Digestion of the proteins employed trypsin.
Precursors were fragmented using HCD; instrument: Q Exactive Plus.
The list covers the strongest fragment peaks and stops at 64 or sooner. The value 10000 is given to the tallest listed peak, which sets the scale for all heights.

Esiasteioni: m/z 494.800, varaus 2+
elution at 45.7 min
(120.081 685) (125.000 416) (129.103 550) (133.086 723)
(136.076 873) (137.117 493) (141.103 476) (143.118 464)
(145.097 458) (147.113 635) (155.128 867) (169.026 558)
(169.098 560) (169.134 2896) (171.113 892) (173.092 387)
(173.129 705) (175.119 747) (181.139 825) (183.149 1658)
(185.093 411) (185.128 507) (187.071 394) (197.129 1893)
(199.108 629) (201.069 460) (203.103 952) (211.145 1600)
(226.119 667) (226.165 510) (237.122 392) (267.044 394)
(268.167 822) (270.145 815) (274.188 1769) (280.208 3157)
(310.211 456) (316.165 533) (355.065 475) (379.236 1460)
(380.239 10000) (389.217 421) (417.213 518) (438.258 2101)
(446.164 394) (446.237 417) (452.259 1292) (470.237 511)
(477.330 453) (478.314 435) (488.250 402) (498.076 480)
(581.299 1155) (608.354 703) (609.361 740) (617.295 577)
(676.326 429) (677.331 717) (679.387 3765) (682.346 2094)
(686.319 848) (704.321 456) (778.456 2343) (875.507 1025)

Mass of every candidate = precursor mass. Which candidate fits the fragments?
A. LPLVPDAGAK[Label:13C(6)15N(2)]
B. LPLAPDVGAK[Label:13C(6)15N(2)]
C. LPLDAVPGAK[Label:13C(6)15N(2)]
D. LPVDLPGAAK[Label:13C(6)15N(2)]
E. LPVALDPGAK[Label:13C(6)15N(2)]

Option E.

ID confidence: 0.99
Fragment annotation: 137.12: y1-H2O; 155.13: y1; 183.15: a2; 211.15: b2; 226.12: int(PGA); 226.17: y2; 268.17: int(PVA); 310.21: b3; 380.24: y4; 438.26: y9²⁺; 608.35: y6; 609.36: b6; 679.39: y7; 778.46: y8; 875.51: y9